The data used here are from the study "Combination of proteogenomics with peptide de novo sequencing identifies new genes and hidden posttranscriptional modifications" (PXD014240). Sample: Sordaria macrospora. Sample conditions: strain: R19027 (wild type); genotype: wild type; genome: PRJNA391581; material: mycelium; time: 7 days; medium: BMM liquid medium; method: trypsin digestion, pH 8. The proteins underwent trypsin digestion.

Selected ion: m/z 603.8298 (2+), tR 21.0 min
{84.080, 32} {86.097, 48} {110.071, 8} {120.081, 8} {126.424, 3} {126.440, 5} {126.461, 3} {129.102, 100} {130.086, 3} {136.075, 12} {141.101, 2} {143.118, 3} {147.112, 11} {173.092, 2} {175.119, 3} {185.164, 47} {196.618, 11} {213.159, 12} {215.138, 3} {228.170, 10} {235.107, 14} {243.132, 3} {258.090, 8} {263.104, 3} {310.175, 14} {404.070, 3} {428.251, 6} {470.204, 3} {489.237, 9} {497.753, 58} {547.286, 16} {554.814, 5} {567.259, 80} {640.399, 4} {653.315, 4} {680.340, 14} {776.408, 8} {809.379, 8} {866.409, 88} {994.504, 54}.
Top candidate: IVKGEIPC(+57.02)YK - secure
PTMs: carbamidomethylation on C8
Bonds covered: 9 of 9
Organism: Sordaria macrospora
Precursor neutral mass: 1205.645 Da
Order not fixed by the main ion series: none
Fragment ions:
y1 147.112
y2 310.175
y3 470.204
y4 567.259
y5 680.340
y6 809.379
y7 866.409
y8 994.504
y8++ 497.753
y9++ 547.286
b2 213.159
b6 640.399
y1-H2O 129.102
y1-NH3 130.086
y8-NH3++ 489.237
a2 185.164
internal EI-CO 215.138
internal VK 228.170
internal EI 243.132
internal PC(+57.02) 258.090
internal KGEI 428.251
imm(K-NH3) 84.080
imm(L/I) 86.097
imm(Y) 136.075